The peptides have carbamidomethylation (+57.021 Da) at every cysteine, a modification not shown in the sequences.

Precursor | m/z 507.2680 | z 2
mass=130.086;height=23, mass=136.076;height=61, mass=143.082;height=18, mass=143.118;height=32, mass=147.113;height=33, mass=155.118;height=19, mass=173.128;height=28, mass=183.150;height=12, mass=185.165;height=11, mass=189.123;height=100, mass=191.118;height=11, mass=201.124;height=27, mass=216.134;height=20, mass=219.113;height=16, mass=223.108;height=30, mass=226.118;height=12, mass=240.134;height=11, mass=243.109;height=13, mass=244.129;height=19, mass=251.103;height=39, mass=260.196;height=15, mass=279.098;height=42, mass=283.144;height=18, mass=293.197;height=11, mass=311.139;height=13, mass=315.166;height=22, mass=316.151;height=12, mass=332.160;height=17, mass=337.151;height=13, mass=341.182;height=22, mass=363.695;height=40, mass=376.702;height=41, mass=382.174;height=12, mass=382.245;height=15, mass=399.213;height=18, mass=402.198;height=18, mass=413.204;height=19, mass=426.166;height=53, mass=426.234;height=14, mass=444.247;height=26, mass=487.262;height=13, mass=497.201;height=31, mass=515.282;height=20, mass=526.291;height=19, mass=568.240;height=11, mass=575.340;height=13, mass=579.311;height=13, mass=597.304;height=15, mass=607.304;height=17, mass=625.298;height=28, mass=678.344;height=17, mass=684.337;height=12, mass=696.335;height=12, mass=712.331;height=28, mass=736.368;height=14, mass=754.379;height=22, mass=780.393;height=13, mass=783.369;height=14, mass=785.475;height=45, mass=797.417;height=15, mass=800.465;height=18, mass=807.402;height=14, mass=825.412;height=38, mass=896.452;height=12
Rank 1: LSKDYFAAV (99%)
Mods: none
Chemical formula: C48H72N10O14
Error: -1.5 ppm
Bond coverage: 6 of 8
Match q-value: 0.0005
Source protein: thioredoxin-dependent peroxiredoxin (KK1_006499, A0A151U3D7)
Residues: 252-260
Taxon: Cajanus cajan
Order taken from the database: L1-S2, K3-D4
Matched peaks: {"imm Y": 136.08, "a2": 173.13, "y2": 189.12, "b2": 201.12, "internal YFA": 382.17, "internal DYF": 426.17, "b4-H2O": 426.23, "b4": 444.25, "internal DYFA": 497.20, "a5": 579.31, "b5": 607.30, "b6-H2O": 736.37, "b6": 754.38, "a7": 797.42, "b7-H2O": 807.40, "b7": 825.41, "b8": 896.45}

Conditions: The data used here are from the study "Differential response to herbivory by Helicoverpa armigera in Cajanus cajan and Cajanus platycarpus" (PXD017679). Sample species: Cajanus cajan. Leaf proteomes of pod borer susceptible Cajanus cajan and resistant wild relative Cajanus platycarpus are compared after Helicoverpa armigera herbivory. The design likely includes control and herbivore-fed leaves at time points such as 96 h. Recorded for this sample: material: leaf. The proteins underwent trypsin digestion. Instrument of acquisition: Q Exactive HF.